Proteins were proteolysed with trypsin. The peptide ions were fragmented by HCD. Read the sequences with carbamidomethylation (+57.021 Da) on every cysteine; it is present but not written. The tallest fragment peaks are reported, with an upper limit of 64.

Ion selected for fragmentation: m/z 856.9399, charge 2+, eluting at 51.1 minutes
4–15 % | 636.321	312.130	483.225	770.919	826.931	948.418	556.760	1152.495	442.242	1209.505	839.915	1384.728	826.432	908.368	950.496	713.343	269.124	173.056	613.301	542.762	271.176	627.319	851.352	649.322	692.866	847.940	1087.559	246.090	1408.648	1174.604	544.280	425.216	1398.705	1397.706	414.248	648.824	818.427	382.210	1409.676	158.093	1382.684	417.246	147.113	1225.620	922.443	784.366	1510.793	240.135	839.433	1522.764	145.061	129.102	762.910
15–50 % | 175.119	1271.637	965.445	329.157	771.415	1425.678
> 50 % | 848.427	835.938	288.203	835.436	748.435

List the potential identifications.
[Carbamyl]-ERLPSHSDFLAELR (confidence 99%)

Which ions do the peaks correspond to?
y1 = 175.119 | y2 = 288.203 | y3 = 417.246 | y6 = 748.435 | y8 = 950.496 | y9 = 1087.559 | y9 2+ = 544.280 | y11 = 1271.637 | y11 2+ = 636.321 | y12 = 1384.728 | y12 2+ = 692.866 | y13 2+ = 770.919 | b1 = 173.056 | b2 = 329.157 | b3 = 442.242 | b8 = 965.445 | b8 2+ = 483.225 | b9 2+ = 556.760 | b10 2+ = 613.301 | b11 2+ = 648.824 | b12 = 1425.678 | b12 2+ = 713.343 | y1-NH3 = 158.093 | y2-NH3 = 271.176 | y11-H2O 2+ = 627.319 | b2-NH3 = 312.130 | b3-NH3 = 425.216 | b8-NH3 = 948.418 | b12-NH3 = 1408.648 | a1 = 145.061 | a3 = 414.248 | prec-H2O 2+ = 847.940 | prec-NH3 2+ = 848.427 | b11 2+ isotope = 649.322 | y13 2+ isotope = 771.415

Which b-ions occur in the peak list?
b1, b2, b3, b8, b9, b10, b11 and b12.

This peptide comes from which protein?
Integrin alpha-M (ITGAM, P11215), residues 1002 to 1015.